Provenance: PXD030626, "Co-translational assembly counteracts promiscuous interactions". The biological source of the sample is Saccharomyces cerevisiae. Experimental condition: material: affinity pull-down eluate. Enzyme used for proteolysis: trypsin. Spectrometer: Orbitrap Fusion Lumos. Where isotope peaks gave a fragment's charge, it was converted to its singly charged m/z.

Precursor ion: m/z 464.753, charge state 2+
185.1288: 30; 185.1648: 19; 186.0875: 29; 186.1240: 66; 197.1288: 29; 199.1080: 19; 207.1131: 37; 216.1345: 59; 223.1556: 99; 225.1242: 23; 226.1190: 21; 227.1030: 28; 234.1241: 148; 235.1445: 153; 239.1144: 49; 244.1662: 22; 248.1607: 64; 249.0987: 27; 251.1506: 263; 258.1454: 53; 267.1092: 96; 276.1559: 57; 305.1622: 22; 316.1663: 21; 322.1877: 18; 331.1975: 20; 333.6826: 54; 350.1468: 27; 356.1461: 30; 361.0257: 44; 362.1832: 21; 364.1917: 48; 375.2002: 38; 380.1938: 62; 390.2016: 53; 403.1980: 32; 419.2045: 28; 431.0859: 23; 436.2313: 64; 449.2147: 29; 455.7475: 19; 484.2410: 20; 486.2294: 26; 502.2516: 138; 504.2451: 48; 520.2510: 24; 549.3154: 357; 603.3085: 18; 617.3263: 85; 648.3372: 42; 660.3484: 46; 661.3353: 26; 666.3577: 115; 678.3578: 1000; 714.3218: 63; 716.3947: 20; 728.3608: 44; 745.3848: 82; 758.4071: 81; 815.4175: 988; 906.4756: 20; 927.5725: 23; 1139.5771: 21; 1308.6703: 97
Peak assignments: 223.1556 (a2), 239.1144 (int(HE-CO)), 249.0987 (int(HE-H2O)), 251.1506 (b2), 267.1092 (int(HE)), 305.1622 (y2-NH3), 322.1877 (y2), 362.1832 (b3-H2O), 375.2002 (int(LNF)), 380.1938 (b3), 419.2045 (y3-NH3), 436.2313 (y3), 455.7475 (precursor-H2O²⁺), 504.2451 (int(ELNF)), 549.3154 (y4), 660.3484 (y5-H2O), 661.3353 (y5-NH3), 678.3578 (y5), 815.4175 (y6)
Call: IHELNFR (uncertain) or LHELNFR (uncertain)
Neutral mass: 927.491 Da